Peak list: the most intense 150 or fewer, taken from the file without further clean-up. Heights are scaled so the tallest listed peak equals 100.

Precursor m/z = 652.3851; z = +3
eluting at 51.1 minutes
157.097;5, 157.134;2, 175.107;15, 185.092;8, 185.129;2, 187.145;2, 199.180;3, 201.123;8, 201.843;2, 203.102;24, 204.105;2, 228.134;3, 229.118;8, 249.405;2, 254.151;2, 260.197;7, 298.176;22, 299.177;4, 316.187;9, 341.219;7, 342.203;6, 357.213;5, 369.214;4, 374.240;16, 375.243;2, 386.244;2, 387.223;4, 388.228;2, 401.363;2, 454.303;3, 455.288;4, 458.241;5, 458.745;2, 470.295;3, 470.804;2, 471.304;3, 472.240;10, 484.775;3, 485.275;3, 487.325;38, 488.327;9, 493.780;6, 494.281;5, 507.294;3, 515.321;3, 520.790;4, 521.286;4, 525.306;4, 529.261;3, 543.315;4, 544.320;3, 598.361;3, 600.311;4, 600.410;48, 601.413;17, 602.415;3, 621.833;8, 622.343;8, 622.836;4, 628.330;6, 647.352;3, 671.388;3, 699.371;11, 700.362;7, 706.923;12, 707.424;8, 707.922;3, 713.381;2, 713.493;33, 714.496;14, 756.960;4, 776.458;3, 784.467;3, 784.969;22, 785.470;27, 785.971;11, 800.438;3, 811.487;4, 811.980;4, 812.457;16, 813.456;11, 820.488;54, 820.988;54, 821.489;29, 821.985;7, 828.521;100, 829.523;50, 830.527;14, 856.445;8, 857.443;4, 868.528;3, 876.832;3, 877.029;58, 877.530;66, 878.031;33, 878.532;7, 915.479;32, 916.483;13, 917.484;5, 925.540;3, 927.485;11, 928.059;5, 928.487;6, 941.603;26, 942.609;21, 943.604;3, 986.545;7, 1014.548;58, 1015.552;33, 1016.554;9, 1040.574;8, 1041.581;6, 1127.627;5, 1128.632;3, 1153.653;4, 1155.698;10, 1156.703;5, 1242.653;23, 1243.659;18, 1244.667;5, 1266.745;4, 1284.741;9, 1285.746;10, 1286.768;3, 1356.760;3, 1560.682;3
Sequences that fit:
  TTIAGVKEDVIDIILNLK: 99%
Modified residues: none
Calculated monoisotopic mass: 1954.1350 Da
Error: -0.8 ppm
Share of listed intensity explained: 85%
Source protein: DNA-directed RNA polymerase subunit alpha (rpoA, A0A0D8FWV2)
Order not shown by the fragments: G5-V6, L17-K18
Ions assigned:
int(GV)	157.097
int(IA-CO)	157.134
a2	175.107
b2-H2O	185.092
int(IA)	185.129
int(ID-CO)	201.123
b2	203.102
b2 M+1	204.105
int(LN)	228.134
int(ID)	229.118
y2	260.197
b3-H2O	298.176
b3-H2O M+1	299.177
b3	316.187
int(ILN)	341.219
int(IDI)	342.203
y3-NH3	357.213
b4-H2O	369.214
y3	374.240
y3 M+1	375.243
b4	387.223
int(IILN)	454.303
int(IDII)	455.288
b9²⁺	458.241
b9²⁺ M+1	458.745
y4-NH3	470.295
int(VKED)	472.240
y4	487.325
y4 M+1	488.327
a6	515.321
b6-H2O	525.306
b6	543.315
b6 M+1	544.320
y5	600.410
y5 M+1	601.413
y5 M+2	602.415
b12²⁺	621.833
y12²⁺	706.923
y12²⁺ M+1	707.424
y12²⁺ M+2	707.922
y6	713.493
y6 M+1	714.496
y14-NH3²⁺	776.458
y14²⁺	784.969
y14²⁺ M+1	785.470
y14²⁺ M+2	785.971
y7-NH3	811.487
y15²⁺	820.488
y15²⁺ M+1	820.988
y15²⁺ M+2	821.489
y15²⁺ M+3	821.985
y7	828.521
y7 M+1	829.523
y7 M+2	830.527
y16²⁺	877.029
y16²⁺ M+1	877.530
y16²⁺ M+2	878.031
y16²⁺ M+3	878.532
b9	915.479
b9 M+1	916.483
b9 M+2	917.484
y8	941.603
y8 M+1	942.609
y8 M+2	943.604
b10	1014.548
b10 M+1	1015.552
b10 M+2	1016.554
b11	1127.627
b11 M+1	1128.632
y10	1155.698
y10 M+1	1156.703
b12	1242.653
b12 M+1	1243.659
b12 M+2	1244.667
y11	1284.741
y11 M+1	1285.746

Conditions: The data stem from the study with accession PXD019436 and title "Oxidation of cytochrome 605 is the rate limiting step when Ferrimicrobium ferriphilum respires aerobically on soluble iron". The biological material was derived from Ferrimicrobium acidiphilum DSM 19497. Conditions of this sample: strain: DSM 19497; material: cells. Proteins were proteolysed with trypsin. Acquisition: HCD on Orbitrap Fusion.